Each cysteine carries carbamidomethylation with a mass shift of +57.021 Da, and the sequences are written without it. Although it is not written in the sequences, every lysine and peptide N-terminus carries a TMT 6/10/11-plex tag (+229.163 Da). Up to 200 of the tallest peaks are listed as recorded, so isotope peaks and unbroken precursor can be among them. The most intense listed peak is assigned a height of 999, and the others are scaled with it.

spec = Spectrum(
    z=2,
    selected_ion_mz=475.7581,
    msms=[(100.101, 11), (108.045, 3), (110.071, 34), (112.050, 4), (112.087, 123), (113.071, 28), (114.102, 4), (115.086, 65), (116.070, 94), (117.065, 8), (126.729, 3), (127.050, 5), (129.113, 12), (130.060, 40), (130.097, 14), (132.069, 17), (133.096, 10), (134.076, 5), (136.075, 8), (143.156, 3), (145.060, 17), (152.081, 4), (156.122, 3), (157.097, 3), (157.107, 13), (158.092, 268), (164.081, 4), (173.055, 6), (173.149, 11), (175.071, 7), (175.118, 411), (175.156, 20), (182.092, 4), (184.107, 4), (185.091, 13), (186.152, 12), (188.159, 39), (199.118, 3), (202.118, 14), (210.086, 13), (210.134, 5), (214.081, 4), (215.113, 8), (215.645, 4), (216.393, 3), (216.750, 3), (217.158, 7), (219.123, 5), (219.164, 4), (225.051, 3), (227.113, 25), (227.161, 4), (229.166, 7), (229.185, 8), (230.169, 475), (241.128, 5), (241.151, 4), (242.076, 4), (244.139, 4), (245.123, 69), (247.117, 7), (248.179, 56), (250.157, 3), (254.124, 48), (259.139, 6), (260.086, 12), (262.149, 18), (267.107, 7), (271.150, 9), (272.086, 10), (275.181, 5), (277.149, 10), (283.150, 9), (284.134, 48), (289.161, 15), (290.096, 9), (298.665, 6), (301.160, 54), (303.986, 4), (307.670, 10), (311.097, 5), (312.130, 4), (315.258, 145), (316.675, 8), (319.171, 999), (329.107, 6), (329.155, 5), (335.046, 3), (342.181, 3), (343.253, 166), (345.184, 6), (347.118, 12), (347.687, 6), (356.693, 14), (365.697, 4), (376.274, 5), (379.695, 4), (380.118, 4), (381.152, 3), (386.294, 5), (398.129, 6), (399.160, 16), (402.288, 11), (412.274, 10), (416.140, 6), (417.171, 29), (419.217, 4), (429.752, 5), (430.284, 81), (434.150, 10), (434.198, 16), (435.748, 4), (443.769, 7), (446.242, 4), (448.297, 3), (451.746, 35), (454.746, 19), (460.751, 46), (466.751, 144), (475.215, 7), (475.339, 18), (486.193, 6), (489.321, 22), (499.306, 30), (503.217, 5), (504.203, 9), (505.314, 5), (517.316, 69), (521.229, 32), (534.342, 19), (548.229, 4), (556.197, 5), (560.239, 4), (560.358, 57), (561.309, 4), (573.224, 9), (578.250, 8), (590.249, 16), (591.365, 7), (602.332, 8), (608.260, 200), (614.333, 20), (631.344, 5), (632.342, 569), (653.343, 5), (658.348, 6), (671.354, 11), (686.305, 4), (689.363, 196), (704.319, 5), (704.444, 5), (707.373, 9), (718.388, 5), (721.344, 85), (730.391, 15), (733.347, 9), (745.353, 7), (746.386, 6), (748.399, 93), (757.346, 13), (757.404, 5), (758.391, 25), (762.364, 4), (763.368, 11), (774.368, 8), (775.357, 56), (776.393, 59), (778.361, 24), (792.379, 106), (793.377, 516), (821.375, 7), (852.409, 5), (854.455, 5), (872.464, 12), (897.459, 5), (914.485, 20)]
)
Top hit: ISSDGSR [99%]
Modified residues: only the fixed ones | Precursor error: -1.6 ppm | Bond coverage: 6 of 6 | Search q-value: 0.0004 | Stretches of unproven order: none
Fragment annotation: 319.17 = y3 | 632.34 = b4 | 230.17 = tag ion | 175.12 = y1 | 158.09 = y1-NH3 | 608.26 = y6 | 689.36 = b5 | 343.25 = b1 | 315.26 = a1 | 466.75 = prec-H2O 2+ | 112.09 = R-NH3 immonium | 748.40 = a6 | 430.28 = b2 | 245.12 = y2-NH3 | 517.32 = b3 | 776.39 = b6 | 301.16 = y3-H2O | 521.23 = y5 | 499.31 = b3-H2O | 417.17 = y4-NH3 | 758.39 = b6-H2O | 489.32 = a3 | 614.33 = b4-H2O | 262.15 = y2 | 145.06 = int(GS) | 434.20 = y4 | 590.25 = y6-H2O | 157.11 = y1-H2O | 347.12 = int(SSDG) | 129.11 = R immonium | 260.09 = int(SDG) | 671.35 = b5-H2O | 402.29 = a2 | 412.27 = b2-H2O | 272.09 = int(SSD-H2O) | 504.20 = y5-NH3 | 290.10 = int(SSD) | 117.07 = int(GS-CO) | 175.07 = int(SS) | 173.06 = int(DG) | 127.05 = int(GS-H2O) | 503.22 = y5-H2O | 244.14 = y2-H2O | 242.08 = int(SDG-H2O)

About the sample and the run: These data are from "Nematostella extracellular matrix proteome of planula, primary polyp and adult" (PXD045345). The origin of the sample is Nematostella vectensis. Sample details: material: decellularized mesoglea (extracellular matrix). Enzyme used for proteolysis: trypsin. Instrument of acquisition: Q Exactive.